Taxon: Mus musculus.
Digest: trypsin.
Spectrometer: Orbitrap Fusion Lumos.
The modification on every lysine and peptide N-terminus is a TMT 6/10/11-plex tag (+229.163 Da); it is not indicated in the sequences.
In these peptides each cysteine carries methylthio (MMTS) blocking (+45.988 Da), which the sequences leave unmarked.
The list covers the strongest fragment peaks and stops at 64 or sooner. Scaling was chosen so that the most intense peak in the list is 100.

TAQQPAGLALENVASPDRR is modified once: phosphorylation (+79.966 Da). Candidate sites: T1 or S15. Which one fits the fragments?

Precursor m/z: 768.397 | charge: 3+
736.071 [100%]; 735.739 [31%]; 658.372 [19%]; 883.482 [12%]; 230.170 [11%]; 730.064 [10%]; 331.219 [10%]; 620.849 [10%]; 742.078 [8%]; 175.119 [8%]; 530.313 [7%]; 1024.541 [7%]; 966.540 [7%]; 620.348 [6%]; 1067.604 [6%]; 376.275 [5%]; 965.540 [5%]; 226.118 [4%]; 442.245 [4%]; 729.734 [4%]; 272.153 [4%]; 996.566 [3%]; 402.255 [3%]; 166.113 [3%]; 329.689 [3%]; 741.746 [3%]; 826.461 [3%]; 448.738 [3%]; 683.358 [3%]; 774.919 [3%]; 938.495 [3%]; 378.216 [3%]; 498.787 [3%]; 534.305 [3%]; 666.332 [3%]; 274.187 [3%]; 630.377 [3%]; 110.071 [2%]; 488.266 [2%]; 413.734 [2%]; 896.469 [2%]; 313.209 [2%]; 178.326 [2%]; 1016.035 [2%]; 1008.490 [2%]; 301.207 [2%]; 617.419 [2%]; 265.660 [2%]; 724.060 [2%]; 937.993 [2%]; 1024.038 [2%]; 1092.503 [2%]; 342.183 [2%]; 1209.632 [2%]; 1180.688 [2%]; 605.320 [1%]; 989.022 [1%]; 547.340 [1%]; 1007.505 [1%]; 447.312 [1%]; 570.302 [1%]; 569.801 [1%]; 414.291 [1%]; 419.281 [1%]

The modification must be on S15, not on T1, to fit b3+ at 530.313, b4+ at 658.372 and b7+ at 883.482. Modified at S15: TAQQPAGLALENVAS[Phospho]PDRR.

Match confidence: 99%
Peaks accounted for:
735.739,p-H3PO4+++
658.372,b4+
883.482,b7+
230.170,intact tag
331.219,b1+
175.119,y1+
530.313,b3+
1067.604,b9+
226.118,int. PAG
272.153,y4++
996.566,b8+
402.255,b2+
166.113,y2++
826.461,b6+
448.738,y8-H3PO4++
683.358,y6-H3PO4+
938.495,y18-H3PO4++ iso1
630.377,a4+
896.469,y8-H3PO4+
313.209,y2-H2O+
1016.035,b18-H3PO4++
937.993,y18-H3PO4++
342.183,y6-H3PO4++
1209.632,y11-H3PO4+
1180.688,b10+
605.320,y11-H3PO4++
570.302,y10-H3PO4++ iso1
569.801,y10-H3PO4++